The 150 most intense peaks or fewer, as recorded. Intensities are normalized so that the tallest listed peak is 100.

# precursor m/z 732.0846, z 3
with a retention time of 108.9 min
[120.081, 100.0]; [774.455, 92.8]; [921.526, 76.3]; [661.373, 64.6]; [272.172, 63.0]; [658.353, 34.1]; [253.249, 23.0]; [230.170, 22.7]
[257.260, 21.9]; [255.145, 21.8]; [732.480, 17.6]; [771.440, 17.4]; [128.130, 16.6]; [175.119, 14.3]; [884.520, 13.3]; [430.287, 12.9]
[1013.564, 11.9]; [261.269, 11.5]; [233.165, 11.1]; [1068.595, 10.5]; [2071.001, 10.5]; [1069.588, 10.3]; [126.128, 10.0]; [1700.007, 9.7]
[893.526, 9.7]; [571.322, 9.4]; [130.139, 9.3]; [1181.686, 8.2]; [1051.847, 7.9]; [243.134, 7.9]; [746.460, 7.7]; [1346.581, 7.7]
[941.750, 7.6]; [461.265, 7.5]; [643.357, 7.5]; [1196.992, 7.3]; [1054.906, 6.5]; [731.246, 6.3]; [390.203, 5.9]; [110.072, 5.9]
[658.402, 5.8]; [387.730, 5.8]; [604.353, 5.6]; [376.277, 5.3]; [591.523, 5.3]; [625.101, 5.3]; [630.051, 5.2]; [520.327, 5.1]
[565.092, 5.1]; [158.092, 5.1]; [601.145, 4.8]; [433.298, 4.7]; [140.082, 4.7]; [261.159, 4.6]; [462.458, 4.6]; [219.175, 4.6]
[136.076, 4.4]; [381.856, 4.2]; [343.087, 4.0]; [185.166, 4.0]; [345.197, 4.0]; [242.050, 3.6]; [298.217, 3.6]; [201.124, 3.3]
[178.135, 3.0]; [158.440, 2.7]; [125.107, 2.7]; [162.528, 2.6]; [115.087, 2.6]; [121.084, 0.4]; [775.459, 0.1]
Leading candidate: [+229.1629]-SISSGLFFLELLSAVEPR
Conf.: near certain, 99%
Modified residues: a TMT 6/10/11-plex tag on the N-terminus | Precursor error: +3.3 ppm | Intensity explained: 72% | Backbone bonds with an ion: 13 of 17 | Protein: Fimbrin (KIW84_020277, A0A9D4Y960) | Protein positions: 543-560 | Residues whose order the peaks leave open: S1-I2, A14-E16
Assignments: 120.08 imm(F), 774.46 b6+, 921.53 b7+, 661.37 b5+, 272.17 y2+, 658.35 y6+, 230.17 cleaved tag, 255.15 y2-NH3+, 771.44 y7+, 128.13 tag reporter, 175.12 y1+, 884.52 y8+, 430.29 b2+, 1013.56 y9+, 233.17 LF-CO internal, 1068.60 b8+, 126.13 tag reporter, 893.53 a7+, 571.32 y5+, 130.14 tag reporter, 1181.69 b9+, 243.13 LE internal, 746.46 a6+, 643.36 b5-H2O+, 390.20 FLE internal, 604.35 b4+, 158.09 y1-NH3+, 261.16 LF internal, 201.12 IS internal, 121.08 imm(F) iso1, 775.46 b6+ iso1

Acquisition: Biological source: Lathyrus oleraceus subsp. oleraceus. Sample details: material: seed protein isolate. The proteins had been digested by trypsin. What were the spectra measured on? Q Exactive.